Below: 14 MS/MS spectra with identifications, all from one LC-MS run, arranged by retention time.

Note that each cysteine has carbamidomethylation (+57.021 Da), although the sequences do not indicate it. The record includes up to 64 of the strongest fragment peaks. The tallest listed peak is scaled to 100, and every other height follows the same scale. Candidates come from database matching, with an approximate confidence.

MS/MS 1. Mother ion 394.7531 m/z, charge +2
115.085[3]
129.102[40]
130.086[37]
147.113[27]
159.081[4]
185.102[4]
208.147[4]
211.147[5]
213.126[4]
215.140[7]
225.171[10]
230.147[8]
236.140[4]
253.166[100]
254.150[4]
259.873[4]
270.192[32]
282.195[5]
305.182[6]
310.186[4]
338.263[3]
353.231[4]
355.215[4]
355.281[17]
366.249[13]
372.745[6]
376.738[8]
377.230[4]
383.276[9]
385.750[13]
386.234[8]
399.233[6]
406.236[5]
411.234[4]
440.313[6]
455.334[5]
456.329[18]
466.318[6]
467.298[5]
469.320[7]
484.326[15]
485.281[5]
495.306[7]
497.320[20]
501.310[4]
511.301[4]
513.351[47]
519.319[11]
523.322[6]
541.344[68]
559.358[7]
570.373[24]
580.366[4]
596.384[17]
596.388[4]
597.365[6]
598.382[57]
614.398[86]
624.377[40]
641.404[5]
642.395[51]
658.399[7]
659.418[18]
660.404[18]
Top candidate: LRLTGTK
P(correct): 95%
Chemical formula: C34H65N11O10
Peak identities:
129.102,y1-H2O
130.086,y1-NH3
147.113,y1
215.140,int(LT)
230.147,y2-H2O
253.166,b2-NH3
270.192,b2
305.182,y3
355.281,a3
366.249,b3-NH3
383.276,b3
385.750,precursor-H2O++
386.234,precursor-NH3++
406.236,y4
456.329,a4
466.318,b4-H2O
467.298,b4-NH3
484.326,b4
501.310,y5-H2O
513.351,a5
519.319,y5
541.344,b5
614.398,a6
624.377,b6-H2O
642.395,b6
658.399,y6-NH3

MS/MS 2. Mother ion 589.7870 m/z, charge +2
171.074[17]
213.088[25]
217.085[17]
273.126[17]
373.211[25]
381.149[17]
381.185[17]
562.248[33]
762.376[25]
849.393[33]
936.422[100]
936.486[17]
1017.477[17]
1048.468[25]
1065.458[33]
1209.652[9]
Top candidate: IESSSLQGSDR
P(correct): 90%
Chemical formula: C46H79N15O21
Protein's organism: Oryctolagus cuniculus
Peak identities:
562.248,y5
762.376,y7
849.393,y8
936.422,y9
1048.468,y10-NH3

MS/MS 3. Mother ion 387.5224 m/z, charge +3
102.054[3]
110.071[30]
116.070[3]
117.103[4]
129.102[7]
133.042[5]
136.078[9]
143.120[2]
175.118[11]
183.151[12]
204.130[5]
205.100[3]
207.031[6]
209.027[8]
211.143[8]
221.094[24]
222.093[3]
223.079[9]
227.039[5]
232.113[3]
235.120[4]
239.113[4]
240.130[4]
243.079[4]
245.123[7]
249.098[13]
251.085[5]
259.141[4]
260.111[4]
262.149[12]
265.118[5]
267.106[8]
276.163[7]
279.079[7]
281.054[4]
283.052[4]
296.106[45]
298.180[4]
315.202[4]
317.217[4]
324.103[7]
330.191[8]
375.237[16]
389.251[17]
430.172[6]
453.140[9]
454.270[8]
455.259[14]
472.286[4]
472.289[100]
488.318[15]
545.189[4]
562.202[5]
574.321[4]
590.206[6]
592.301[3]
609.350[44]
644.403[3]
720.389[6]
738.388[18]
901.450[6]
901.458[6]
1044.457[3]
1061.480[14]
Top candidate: VCYEHPISR
P(correct): 99%
Chemical formula: C50H77N15O15S
Protein's organism: Oryctolagus cuniculus
Peak identities:
102.054,imm E
110.071,imm H
133.042,imm C(cam)
136.078,imm Y
175.118,y1
232.113,a2
245.123,y2-NH3
262.149,y2
375.237,y3
430.172,int(YEH)
453.140,int(CYE)
454.270,y4-H2O
455.259,y4-NH3
472.286,y4
609.350,y5
738.388,y6
901.450,y7
1044.457,y8-NH3
1061.480,y8

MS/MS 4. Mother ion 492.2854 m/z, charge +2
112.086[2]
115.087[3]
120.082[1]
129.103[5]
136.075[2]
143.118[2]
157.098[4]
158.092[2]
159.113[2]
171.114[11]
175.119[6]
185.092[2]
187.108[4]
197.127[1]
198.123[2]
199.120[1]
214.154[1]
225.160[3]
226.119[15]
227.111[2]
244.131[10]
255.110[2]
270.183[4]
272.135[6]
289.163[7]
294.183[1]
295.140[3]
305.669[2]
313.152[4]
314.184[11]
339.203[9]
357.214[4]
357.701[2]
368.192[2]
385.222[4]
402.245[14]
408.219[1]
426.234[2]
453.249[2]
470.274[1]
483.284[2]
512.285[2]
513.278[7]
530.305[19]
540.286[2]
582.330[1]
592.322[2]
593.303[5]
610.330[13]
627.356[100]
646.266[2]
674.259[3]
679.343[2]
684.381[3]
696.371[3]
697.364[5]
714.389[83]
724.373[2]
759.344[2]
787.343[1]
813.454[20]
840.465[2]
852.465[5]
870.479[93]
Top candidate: IGVSPQLNR
P(correct): 99%
Chemical formula: C42H74N14O13
Peak identities:
112.086,imm R-NH3
129.103,int(GV-CO)
143.118,a2
157.098,int(GV)
158.092,y1-NH3
159.113,int(VS-CO)
171.114,b2
175.119,y1
185.092,int(SP)
187.108,int(VS)
198.123,int(PQ-CO)
226.119,int(PQ)
244.131,int(GVS)
270.183,b3
272.135,y2-NH3
289.163,y2
295.140,int(SPQ-H2O)
305.669,y5-NH3++
313.152,int(SPQ)
314.184,y5++
339.203,b4-H2O
357.214,b4
357.701,y6++
385.222,y3-NH3
402.245,y3
426.234,int(SPQL)
453.249,int(PQLN)
483.284,precursor-H2O++
513.278,y4-NH3
530.305,y4
582.330,b6
610.330,y5-NH3
627.356,y5
696.371,y6-H2O
697.364,y6-NH3
714.389,y6
813.454,y7
852.465,y8-H2O
870.479,y8

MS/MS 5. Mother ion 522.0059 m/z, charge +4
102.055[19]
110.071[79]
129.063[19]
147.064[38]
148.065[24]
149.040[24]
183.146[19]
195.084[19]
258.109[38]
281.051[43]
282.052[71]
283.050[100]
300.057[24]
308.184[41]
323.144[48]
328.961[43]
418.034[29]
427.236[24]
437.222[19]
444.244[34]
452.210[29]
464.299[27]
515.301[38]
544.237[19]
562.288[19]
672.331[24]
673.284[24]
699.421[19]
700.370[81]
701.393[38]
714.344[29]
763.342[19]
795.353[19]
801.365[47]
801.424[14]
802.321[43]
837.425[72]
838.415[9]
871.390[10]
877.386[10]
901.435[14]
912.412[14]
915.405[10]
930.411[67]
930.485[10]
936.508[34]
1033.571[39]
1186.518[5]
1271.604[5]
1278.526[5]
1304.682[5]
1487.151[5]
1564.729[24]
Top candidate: EQPPLEDQDPVHGQAPATR
P(correct): 90%
Chemical formula: C88H137N27O32
Protein's organism: Oryctolagus cuniculus
Peak identities:
102.055,a1
110.071,imm H
258.109,b2
323.144,int(HGQ)
427.236,y4-NH3
452.210,b4
515.301,y5
700.370,y7
837.425,y8
936.508,y9
1033.571,y10

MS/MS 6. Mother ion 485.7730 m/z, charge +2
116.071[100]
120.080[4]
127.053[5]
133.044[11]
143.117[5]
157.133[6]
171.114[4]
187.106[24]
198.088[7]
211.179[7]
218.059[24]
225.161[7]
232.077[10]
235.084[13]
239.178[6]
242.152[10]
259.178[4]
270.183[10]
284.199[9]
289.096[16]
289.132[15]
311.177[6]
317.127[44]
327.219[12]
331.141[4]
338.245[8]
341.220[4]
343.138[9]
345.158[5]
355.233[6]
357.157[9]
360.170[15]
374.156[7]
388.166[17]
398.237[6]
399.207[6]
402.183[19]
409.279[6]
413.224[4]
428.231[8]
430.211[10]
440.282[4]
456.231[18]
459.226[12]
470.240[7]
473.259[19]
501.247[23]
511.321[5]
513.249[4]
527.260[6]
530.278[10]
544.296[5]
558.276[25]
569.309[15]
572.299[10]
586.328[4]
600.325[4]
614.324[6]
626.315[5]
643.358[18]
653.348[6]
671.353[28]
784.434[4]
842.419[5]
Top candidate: LACGVIGIAP
P(correct): 99%
Chemical formula: C43H75N11O12S
Protein's organism: Oryctolagus cuniculus
Peak identities:
116.071,y1
133.044,imm C(cam)
157.133,a2
187.106,y2
289.096,int(ACG)
317.127,int(CGV)
345.158,b3
355.233,int(IGIA)
388.166,int(ACGV)
402.183,b4
430.211,int(CGVI)
501.247,b5
614.324,b6
643.358,a7
653.348,b7-H2O
671.353,b7
784.434,b8

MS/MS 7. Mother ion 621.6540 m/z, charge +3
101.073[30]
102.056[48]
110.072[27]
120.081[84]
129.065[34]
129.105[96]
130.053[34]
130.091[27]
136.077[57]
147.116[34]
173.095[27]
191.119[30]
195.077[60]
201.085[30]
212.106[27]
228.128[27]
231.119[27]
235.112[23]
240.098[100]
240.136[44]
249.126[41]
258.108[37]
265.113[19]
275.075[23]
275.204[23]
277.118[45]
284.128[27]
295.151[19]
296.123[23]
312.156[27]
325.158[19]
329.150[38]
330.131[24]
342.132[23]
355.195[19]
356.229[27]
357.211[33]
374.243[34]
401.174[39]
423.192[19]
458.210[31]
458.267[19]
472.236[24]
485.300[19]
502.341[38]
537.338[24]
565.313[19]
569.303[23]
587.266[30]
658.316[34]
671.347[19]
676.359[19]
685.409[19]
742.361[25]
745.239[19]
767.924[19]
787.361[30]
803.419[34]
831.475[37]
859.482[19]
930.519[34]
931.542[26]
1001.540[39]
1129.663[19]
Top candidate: (ac)-SQAEFEKAAEEVKNLK
P(correct): 90%
Chemical formula: C81H131N21O29
Protein's organism: Oryctolagus cuniculus
Peak identities:
102.056,a1
120.081,imm F
129.105,y1-H2O
240.098,b2-H2O
258.108,b2
329.150,b3
330.131,int(AEE)
356.229,y3-H2O
357.211,y3-NH3
374.243,y3
423.192,b7-NH3++
458.210,b8-H2O++
485.300,y4-NH3
502.341,y4
767.924,y13++
803.419,y14++
859.482,y7
930.519,y8
1129.663,y10

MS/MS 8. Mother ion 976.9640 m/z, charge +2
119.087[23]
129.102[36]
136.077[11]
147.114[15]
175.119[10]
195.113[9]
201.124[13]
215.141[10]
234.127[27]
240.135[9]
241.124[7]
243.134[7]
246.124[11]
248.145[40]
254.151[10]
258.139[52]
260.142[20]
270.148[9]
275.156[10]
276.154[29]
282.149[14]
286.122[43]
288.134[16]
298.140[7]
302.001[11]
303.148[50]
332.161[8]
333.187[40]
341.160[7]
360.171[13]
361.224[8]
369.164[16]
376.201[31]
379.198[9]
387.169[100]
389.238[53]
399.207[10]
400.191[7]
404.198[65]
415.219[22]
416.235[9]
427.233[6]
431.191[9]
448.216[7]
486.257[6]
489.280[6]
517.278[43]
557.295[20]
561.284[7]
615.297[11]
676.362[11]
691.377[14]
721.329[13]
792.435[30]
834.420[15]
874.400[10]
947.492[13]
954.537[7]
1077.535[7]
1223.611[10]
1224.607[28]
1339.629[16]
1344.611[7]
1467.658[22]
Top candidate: DLKEEDFELLCLDGTR
P(correct): 90%
Chemical formula: C83H133N21O31S
Peak identities:
175.119,y1
201.124,a2
333.187,y3
431.191,y4-NH3
448.216,y4
486.257,b4
615.297,b5
721.329,y6
834.420,y7
947.492,y8
1223.611,y10

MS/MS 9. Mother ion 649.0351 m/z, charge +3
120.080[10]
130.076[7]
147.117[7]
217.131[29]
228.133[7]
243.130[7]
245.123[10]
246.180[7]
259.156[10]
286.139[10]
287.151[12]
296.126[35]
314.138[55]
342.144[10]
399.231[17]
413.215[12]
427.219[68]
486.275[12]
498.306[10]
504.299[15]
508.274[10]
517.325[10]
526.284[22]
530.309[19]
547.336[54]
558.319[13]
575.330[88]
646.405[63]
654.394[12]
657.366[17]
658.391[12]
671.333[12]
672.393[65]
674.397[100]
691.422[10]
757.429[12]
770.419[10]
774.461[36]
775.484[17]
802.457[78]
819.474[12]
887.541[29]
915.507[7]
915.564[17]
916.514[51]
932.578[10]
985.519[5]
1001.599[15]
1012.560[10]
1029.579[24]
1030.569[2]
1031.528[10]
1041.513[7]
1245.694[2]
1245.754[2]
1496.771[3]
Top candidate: RFLSAVQLNPFPSELVK
P(correct): 99%
Chemical formula: C91H145N23O24
Protein's organism: Oryctolagus cuniculus
Peak identities:
120.080,imm F
228.133,int(VQ)
246.180,y2
287.151,b2-NH3
427.219,int(PSEL)
486.275,b4-H2O
504.299,b4
526.284,int(PSELV)
547.336,a5
558.319,y5-NH3
575.330,b5
646.405,a6
654.394,y6-H2O
657.366,b6-NH3
672.393,y6
674.397,b6
774.461,a7
802.457,b7
819.474,y7
916.514,y8
1012.560,b9-NH3
1029.579,b9
1030.569,y9

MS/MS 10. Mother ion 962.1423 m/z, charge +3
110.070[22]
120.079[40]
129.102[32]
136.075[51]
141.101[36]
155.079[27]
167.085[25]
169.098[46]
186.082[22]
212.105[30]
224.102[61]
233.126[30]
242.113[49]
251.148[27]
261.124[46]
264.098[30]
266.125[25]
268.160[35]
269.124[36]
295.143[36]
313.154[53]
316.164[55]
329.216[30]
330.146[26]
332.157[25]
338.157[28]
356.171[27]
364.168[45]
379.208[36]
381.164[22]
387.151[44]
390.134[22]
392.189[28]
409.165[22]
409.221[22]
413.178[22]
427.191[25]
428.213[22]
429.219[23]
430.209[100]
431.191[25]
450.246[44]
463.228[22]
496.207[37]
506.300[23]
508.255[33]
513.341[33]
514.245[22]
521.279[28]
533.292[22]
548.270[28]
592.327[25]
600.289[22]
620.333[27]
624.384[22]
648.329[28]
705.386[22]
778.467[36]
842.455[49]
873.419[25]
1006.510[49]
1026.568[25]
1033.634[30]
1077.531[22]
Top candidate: GGPGSAVSPYPAFNPSSDVAALHQAIM(ox)VK
P(correct): 90%
Chemical formula: C128H198N34O40S
Protein's organism: Oryctolagus cuniculus
Peak identities:
110.070,imm H
120.079,imm F
129.102,y1-H2O
136.075,imm Y
212.105,b3
224.102,int(PGS-H2O)
242.113,int(PGS)
269.124,b4
316.164,int(PAF)
329.216,y3-CH4SO
332.157,int(YPA)
379.208,int(LHQ)
387.151,int(PSSD)
427.191,b6
430.209,int(PAFN)
450.246,int(ALHQ)
506.300,y4
508.255,b7-H2O
513.341,y5-CH4SO
705.386,y6
842.455,y7
873.419,b10
1006.510,y19++
1026.568,y9

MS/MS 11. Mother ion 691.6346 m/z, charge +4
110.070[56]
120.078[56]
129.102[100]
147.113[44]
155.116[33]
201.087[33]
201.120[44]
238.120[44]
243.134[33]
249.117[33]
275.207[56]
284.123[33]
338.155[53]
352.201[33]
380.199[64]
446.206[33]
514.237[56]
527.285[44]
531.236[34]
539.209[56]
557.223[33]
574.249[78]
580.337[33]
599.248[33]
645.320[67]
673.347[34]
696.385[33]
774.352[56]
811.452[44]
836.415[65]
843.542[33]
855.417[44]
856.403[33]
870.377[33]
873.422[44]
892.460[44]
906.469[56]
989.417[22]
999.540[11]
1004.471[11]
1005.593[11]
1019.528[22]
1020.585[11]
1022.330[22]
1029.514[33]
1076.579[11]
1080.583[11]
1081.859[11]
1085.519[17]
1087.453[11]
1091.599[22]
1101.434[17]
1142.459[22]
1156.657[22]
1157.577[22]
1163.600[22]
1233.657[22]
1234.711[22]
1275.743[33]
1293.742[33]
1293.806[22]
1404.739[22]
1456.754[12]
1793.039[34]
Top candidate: SKDDQVTVVGAGVTLHEALAAAELLKK
P(correct): 90%
Chemical formula: C121H207N33O40
Protein's organism: Oryctolagus cuniculus
Peak identities:
110.070,imm H
129.102,y1-H2O
147.113,y1
275.207,y2
557.223,b5-NH3
574.249,b5
774.352,b7
843.542,y8
855.417,b8-H2O
856.403,b8-NH3
873.422,b8
1029.514,b10
1157.577,b12
1275.743,y12-H2O
1293.742,y12

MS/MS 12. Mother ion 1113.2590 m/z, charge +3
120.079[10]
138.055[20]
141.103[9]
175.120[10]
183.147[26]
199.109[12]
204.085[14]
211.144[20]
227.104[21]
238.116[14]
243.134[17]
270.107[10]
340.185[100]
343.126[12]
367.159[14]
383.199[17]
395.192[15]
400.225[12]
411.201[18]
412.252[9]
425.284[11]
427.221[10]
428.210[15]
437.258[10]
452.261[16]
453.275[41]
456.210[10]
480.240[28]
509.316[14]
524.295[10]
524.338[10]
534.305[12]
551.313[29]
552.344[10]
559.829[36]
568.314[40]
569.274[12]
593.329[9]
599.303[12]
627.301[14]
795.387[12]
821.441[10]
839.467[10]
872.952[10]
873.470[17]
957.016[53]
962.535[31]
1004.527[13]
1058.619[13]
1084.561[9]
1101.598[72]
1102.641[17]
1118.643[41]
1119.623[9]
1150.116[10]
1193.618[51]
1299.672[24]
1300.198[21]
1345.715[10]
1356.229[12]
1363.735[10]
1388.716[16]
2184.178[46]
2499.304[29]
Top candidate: ESAPLELVLSDGTLPAPELSAEPPSLRPAPGAR
P(correct): 90%
Chemical formula: C147H241N39O49
Protein's organism: Oryctolagus cuniculus
Peak identities:
175.120,y1
199.109,int(PE-CO)
211.144,int(PL)
227.104,int(PE)
243.134,int(LE)
270.107,b3-H2O
340.185,int(PLE)
367.159,b4-H2O
383.199,y4-NH3
395.192,int(PAPE)
400.225,y4
427.221,int(PELS)
480.240,b5-H2O
551.313,y11-NH3++
559.829,y11++
568.314,y6
599.303,a6
627.301,b6
821.441,b8-H2O
839.467,b8
957.016,y19++
1101.598,y11-NH3
1118.643,y11
1150.116,y23++
1193.618,y24++
1356.229,y27++
1388.716,y14-NH3
2184.178,y22
2499.304,y25

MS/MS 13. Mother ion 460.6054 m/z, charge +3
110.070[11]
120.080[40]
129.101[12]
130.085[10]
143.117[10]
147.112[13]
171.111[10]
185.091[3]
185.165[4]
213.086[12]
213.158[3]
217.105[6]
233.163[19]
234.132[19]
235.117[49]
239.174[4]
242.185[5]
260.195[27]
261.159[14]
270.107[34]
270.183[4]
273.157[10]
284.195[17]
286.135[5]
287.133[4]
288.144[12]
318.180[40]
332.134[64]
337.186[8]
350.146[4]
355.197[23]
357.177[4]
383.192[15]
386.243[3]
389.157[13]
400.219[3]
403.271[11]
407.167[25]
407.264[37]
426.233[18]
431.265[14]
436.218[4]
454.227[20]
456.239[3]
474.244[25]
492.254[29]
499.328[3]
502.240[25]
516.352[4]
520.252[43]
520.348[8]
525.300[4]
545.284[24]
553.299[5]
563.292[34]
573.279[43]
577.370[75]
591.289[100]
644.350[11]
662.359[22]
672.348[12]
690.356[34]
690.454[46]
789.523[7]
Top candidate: HPDGLAVLGIFLK
P(correct): 99%
Chemical formula: C66H106N16O16
Protein's organism: Oryctolagus cuniculus
Peak identities:
110.070,imm H
120.080,imm F
129.101,y1-H2O
130.085,y1-NH3
143.117,int(GL-CO)
147.112,y1
171.111,int(GL)
185.091,int(PD-CO)
185.165,int(VL-CO)
213.086,int(PD)
213.158,int(VL)
217.105,b2-H2O
233.163,int(IF-CO)
235.117,b2
242.185,y2-H2O
260.195,y2
261.159,int(IF)
270.107,int(PDG)
270.183,int(VLG)
284.195,int(LAV)
318.180,int(GIF)
332.134,b3-H2O
350.146,b3
357.177,int(DGLA)
383.192,int(PDGL)
389.157,b4-H2O
407.167,b4
407.264,y3
431.265,int(LGIF)
454.227,int(PDGLA)
492.254,a5
502.240,b5-H2O
520.252,b5
520.348,y4
553.299,int(PDGLAV)
563.292,a6
573.279,b6-H2O
577.370,y5
591.289,b6
662.359,a7
672.348,b7-H2O
690.356,b7
690.454,y6
789.523,y7

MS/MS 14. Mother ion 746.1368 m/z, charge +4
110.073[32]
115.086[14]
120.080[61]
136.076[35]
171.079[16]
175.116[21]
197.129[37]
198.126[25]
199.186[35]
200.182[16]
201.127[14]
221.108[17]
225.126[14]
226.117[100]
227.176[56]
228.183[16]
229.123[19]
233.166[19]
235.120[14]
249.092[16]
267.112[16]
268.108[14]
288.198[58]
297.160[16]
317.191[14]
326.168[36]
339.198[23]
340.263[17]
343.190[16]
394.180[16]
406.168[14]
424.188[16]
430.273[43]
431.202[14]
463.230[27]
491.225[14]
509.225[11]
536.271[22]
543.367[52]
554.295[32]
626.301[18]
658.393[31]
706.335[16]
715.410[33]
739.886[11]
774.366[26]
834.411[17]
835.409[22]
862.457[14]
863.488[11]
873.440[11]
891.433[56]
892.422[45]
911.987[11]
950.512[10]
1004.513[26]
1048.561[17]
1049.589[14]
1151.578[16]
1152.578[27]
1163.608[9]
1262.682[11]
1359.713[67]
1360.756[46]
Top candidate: QSPQLPQAFYPVEHPVDVSFGDILAAR
P(correct): 90%
Chemical formula: C137H205N35O40
Protein's organism: Oryctolagus cuniculus
Peak identities:
110.073,imm H
120.080,imm F
136.076,imm Y
175.116,y1
317.191,y3
326.168,int(PVE)
424.188,b4-NH3
430.273,y4
463.230,int(PVEH)
543.367,y5
554.295,b5
658.393,y6
715.410,y7
739.886,y14-H2O++
1048.561,y10
1163.608,y11
1262.682,y12
1359.713,y13

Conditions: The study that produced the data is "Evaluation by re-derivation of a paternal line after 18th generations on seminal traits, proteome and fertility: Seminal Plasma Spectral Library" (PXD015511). Taxonomy: Oryctolagus cuniculus. Sample details: strain: paternal line R; material: seminal plasma; extract: 1D SDS-PAGE gel slices, in-gel trypsin digest. Digestion was done with trypsin. Acquired on TripleTOF 5600.